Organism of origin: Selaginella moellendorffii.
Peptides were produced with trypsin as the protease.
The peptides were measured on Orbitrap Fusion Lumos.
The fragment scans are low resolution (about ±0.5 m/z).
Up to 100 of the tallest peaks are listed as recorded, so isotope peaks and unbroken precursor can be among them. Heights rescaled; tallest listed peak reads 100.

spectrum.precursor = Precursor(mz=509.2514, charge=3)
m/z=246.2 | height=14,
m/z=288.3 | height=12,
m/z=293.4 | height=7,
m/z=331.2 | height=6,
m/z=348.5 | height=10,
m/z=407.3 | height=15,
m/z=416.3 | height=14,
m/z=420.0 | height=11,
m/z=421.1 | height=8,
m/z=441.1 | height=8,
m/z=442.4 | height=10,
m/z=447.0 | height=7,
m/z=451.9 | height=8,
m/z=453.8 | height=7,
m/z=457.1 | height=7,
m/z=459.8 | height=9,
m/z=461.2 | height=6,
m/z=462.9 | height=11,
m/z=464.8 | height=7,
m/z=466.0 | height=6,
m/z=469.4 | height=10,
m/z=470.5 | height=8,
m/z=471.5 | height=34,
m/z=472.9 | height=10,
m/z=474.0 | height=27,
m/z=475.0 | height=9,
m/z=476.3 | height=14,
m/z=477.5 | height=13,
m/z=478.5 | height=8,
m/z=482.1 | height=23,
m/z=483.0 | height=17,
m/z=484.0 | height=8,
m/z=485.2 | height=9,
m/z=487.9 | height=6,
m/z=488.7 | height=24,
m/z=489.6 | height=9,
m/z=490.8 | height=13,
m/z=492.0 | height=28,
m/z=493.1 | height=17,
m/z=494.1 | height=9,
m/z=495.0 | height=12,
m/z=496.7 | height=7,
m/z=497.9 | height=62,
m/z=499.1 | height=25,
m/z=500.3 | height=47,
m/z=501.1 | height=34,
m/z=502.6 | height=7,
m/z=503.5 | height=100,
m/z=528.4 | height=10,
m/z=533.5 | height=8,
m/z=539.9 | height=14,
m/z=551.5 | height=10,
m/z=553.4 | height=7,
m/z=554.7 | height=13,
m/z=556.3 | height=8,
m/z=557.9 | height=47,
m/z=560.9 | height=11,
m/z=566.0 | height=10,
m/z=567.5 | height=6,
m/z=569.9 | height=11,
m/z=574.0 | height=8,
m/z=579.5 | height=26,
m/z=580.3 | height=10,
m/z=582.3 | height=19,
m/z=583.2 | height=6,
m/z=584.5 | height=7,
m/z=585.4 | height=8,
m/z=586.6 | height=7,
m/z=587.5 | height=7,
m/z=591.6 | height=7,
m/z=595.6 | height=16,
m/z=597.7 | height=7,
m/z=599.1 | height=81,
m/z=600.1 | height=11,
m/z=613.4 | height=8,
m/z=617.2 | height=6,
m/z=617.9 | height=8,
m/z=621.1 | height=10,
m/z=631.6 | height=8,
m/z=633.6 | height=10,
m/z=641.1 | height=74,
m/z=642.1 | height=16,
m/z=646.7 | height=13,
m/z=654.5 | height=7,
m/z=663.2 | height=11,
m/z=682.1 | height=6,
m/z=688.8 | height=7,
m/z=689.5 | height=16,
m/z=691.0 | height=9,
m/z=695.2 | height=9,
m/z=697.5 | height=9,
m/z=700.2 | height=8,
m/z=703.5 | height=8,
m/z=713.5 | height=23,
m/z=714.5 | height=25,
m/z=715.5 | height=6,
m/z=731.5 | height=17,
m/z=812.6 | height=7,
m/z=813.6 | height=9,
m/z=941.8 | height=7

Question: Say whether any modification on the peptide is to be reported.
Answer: Modifications to report: none.

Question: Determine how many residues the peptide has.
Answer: Residues: 13.

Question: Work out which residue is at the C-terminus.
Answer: R (arginine).

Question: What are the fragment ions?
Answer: 246.2 y2 +AR | 585.4 y5 +SHD | 714.5 y6 +E | 813.6 y7 +V | 528.4 y9++ +LE | 584.5 b5 | 713.5 b6 +E | 812.6 b7 +V | 641.1 b11++ | 471.5 b8++ or b4 | 503.5 parent-H2O+++ | 715.5 y6 M+1

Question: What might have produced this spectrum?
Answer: ARQDLEVESHDAR
Match confidence: 98%

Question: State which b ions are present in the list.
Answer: b5, b6, b7 and b11.

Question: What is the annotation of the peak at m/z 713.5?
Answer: m/z 713.5 = b6; the first 6 residues (ARQDLE), charge 1+.

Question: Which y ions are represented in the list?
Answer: y2, y5, y6, y7 and y9.

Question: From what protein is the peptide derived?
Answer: Divinyl ether synthase CYP74M1 (CYP74M1, D8S724), residues 351 to 363 (not unique: other genes encoding it, 1).